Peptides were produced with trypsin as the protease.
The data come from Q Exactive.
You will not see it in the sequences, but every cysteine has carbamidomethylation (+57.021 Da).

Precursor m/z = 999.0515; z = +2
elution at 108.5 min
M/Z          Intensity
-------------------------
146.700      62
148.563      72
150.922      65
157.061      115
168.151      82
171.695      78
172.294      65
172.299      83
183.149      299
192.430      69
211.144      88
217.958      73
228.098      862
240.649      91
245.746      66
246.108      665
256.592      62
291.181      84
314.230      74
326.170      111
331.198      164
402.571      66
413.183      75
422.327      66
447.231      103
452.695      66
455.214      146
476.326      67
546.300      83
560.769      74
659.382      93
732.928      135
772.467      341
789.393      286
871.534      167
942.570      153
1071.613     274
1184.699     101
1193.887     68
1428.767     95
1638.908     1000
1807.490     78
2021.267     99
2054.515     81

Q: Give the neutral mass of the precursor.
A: 1996.088 Da, the result of (m/z minus 1.00728) times 2.

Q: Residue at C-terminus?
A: Arginine, symbol R.

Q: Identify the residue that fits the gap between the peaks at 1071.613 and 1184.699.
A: Between the peaks lies a gap of 113.086, matching leucine or isoleucine (L/I), for which the residue mass is 113.084.

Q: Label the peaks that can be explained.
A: 157.061: b2-H2O; 183.149: int IP-CO; 211.144: int IP; 228.098: b3-H2O; 246.108: b3; 326.170: int PLD; 447.231: y5; 455.214: int PLDE; 546.300: y6; 659.382: y7; 772.467: y8; 871.534: y9; 942.570: y10; 1071.613: y11; 1184.699: y12; 1428.767: y14; 1638.908: y16

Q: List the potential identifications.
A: SSAIPLDEIEAVILVGGGTR - confident

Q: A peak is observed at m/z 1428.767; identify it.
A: The peak at m/z 1428.767 comes from y14, that is, the last 14 residues (DEIEAVILVGGGTR), charge 1+.

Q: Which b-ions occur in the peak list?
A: b3.